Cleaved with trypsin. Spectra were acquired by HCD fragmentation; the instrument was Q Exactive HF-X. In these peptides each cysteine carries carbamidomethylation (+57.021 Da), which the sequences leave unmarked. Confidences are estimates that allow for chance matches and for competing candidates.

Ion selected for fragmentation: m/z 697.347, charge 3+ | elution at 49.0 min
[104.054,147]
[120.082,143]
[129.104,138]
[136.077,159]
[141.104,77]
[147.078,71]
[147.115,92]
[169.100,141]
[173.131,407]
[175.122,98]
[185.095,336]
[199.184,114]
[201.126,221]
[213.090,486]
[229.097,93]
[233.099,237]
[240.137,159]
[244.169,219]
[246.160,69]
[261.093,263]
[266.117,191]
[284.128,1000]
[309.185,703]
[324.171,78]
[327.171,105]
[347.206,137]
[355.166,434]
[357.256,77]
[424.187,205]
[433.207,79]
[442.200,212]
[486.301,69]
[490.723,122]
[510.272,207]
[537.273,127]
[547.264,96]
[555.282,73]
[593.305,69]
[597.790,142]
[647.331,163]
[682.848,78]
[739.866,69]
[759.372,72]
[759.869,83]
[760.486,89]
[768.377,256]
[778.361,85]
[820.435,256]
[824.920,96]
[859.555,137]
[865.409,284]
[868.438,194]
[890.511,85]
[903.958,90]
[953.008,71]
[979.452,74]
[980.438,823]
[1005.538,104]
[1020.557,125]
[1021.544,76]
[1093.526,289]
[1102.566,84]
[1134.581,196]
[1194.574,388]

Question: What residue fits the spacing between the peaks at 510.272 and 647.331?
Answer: The step is 137.059; histidine (H) has residue mass 137.059 and matches it.

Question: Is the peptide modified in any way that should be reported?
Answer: The answer is yes: deamidation on N13.

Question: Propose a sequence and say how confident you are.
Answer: DPAASLGNGLTIN(deam)SMHYTAR
Confidence: firm

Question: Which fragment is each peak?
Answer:
104.05  Imm-M
136.08  Imm-Y
141.10  int PA-28
169.10  int PA
173.13  int SL-28
175.12  y_1
185.10  a_2
201.13  int SL
213.09  b_2
229.10  int GNG
240.14  int PAA
246.16  y_2
266.12  b_3-18
284.13  b_3
324.17  y_5(2+)
327.17  a_4
347.21  y_3
355.17  b_4
424.19  b_5-18
433.21  y_7(2+)
442.20  b_5
490.72  y_8(2+)
510.27  y_4
537.27  b_6-18
547.26  y_9(2+)
555.28  b_6
597.79  y_10(2+)
647.33  y_5
682.85  y_12(2+)
739.87  y_13(2+)
759.37  y_14-18(2+)
759.87  y_14-17(2+)
768.38  y_14(2+)
824.92  y_15(2+)
865.41  y_7
868.44  y_16(2+)
903.96  y_17(2+)
980.44  y_8
1093.53  y_9
1194.57  y_10